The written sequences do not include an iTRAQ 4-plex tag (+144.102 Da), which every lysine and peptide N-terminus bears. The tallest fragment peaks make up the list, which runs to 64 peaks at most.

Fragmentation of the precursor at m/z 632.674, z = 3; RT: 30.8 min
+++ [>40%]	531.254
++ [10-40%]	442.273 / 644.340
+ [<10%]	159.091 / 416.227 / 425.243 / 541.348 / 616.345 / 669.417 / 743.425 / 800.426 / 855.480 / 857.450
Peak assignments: 442.273 [y4], 541.348 [y5 +V], 669.417 [y6 +Q], 855.480 [y7 +W], 416.227 [b3 +DGV], 531.254 [b4 +D], 644.340 [b5 +L], 800.426 [b7 +VG], 857.450 [b8 +G], 425.243 [y4-NH3], 616.345 [a5], 159.091 [W immonium]
Best match: DGVDLVGGPSWQVPLGR
Confidence: 99%
Alternative assignments: none
PTMs: only the fixed ones
Formula: C82[13C]3H134N23[15N]O25
Theoretical neutral mass: 1895.0023 Da
Bonds covered: 9 of 16
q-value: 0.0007
Order taken from the database: D1-V3, V6-G7, P9-S10, P14-R17

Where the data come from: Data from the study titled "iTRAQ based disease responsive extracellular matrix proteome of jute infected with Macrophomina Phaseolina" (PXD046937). Derived from Corchorus olitorius. The study asks how the extracellular matrix (cell wall) proteome of jute seedlings changes over time after infection with the stem rot fungus Macrophomina phaseolina. An uninfected control and samples taken at 24, 48 and 96 hours post infection were labelled with iTRAQ 4-plex, pooled, split by SCX into eight fractions and analysed by LC-MS/MS, with four biological replicates described. Recorded for this sample: run type: fraction series; material: seedling extracellular matrix; extract: CaCl2-extracted cell wall proteins; itraq mix: uninfected control (114), Macrophomina phaseolina infected 24 h (115), 48 h (116), 96 h (117); fraction: SCX fraction 6. The peptides result from digestion with trypsin. Analysis was carried out on TripleTOF 6600.